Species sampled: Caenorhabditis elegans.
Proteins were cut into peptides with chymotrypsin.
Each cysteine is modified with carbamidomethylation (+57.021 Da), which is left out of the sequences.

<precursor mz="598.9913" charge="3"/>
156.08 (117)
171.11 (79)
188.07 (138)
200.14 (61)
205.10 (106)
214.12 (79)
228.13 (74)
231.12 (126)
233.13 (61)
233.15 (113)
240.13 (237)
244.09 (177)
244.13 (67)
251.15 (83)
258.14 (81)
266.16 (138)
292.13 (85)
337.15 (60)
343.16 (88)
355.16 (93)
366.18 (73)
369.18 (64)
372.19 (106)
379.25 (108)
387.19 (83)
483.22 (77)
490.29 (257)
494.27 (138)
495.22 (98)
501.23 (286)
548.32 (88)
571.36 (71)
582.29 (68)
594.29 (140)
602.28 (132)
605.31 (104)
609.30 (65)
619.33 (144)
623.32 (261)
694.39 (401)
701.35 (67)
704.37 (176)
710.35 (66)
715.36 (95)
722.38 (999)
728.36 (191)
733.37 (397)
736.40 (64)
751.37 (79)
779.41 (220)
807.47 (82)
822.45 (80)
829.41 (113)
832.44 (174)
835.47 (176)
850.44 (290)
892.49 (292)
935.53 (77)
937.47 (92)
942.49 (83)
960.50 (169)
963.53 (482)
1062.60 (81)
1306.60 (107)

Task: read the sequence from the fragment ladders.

The precursor's neutral mass is 1793.952 Da, given m/z 598.9913 and charge 3+.

Stepping through the y ions from the C-terminus, beginning from water plus a proton (19.018):
y2 233.15: +214.13 = a gap (could be L/I + T, in either order)
y4 490.29: +257.14 = a gap (could be E + K, or R + T, in either order)
y5 619.33: +129.04 = E
y6 733.37: +114.04 = N
y7 832.44: +99.07 = V
y? 960.50: +128.06 = a gap (could be Q, or A + G, in either order)
Whole peptide (MH+) minus the last y ion: 834.46 = residues left unassigned

b series (read from the N-terminus; start 1.007, a proton):
b2 266.16: +265.15 = a gap (could be H + K, in either order)
b3 379.25: +113.09 = L/I
b4 494.27: +115.02 = D
b5 623.32: +129.05 = E
b6 722.38: +99.06 = V
b7 835.47: +113.09 = L/I
b8 892.49: +57.02 = G
b9 963.53: +71.04 = A
b10 1062.60: +99.07 = V

Partial sequence: [265.15]LDEVLGAVNE[257.14][214.13]. Any L could be I.

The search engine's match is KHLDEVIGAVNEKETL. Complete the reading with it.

Gap 265.15 -> KH (265.154)
Gap 257.14 -> KE (257.138)
Gap 214.13 -> TL (214.132)
Total: 1793.952 Da calculated, 1793.952 Da from the precursor.

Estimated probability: 0.99
Marked peaks: 233.15 y2+, 490.29 y4+, 619.33 y5+, 733.37 y6+, 832.44 y7+, 960.50 y9+, 266.16 b2+, 379.25 b3+, 494.27 b4+, 623.32 b5+, 722.38 b6+, 835.47 b7+, 892.49 b8+, 963.53 b9+, 1062.60 b10+, 715.36 y6-H2O+, 942.49 y9-H2O+, 605.31 b5-H2O+, 704.37 b6-H2O+, 694.39 a6+, 807.47 a7+, 935.53 a9+, 171.11 int IG, 214.12 int VN, 228.13 int GAV, 240.13 int EK-H2O, 244.09 int NE, 251.15 int HL, 258.14 int EK, 343.16 int VNE, 366.18 int HLD, 369.18 int EKE-H2O, 372.19 int NEK, 387.19 int EKE, 495.22 int HLDE, 501.23 int NEKE